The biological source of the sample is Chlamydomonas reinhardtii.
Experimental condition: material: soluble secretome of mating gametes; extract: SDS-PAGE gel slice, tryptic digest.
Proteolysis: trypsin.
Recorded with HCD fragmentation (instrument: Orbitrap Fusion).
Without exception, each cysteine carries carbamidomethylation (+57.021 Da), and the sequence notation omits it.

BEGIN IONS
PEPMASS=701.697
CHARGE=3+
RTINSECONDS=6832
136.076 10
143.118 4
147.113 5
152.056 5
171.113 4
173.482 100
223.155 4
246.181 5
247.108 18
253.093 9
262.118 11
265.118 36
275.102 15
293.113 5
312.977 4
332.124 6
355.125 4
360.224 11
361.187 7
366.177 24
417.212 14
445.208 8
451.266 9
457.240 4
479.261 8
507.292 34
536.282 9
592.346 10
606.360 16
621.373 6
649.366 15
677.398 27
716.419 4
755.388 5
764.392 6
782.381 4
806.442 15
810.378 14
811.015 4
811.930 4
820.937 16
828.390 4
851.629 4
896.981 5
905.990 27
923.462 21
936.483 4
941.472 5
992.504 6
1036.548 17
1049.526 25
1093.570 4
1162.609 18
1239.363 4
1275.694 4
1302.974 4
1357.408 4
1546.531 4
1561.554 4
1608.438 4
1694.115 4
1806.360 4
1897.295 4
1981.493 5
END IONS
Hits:
* EYGLIDHIIGGEEAVFNVK: very high, 99%
Mods: none
Formula: C96H147N23O30
Bond coverage: 14 of 18
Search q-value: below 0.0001
Explained peaks: 136.076 = imm. Y; 143.118 = int(GL-CO); 147.113 = y1; 171.113 = int(GL); 246.181 = y2; 253.093 = int(DH); 262.118 = int(FN); 265.118 = a2; 275.102 = b2-H2O; 293.113 = b2; 332.124 = b3-H2O; 360.224 = y3; 361.187 = int(VFN); 366.177 = int(IDH); 445.208 = b4-H2O; 479.261 = int(LIDH); 507.292 = y4; 606.360 = y5; 677.398 = y6; 755.388 = y14-H2O²⁺; 764.392 = y14²⁺; 806.442 = y7; 810.378 = b7-H2O; 811.930 = y15-H2O²⁺; 820.937 = y15²⁺; 828.390 = b7; 896.981 = y17-H2O²⁺; 905.990 = y17²⁺; 923.462 = b8-H2O; 941.472 = b8; 992.504 = y9; 1036.548 = b9-H2O; 1049.526 = y10; 1093.570 = b10-H2O; 1162.609 = y11; 1275.694 = y12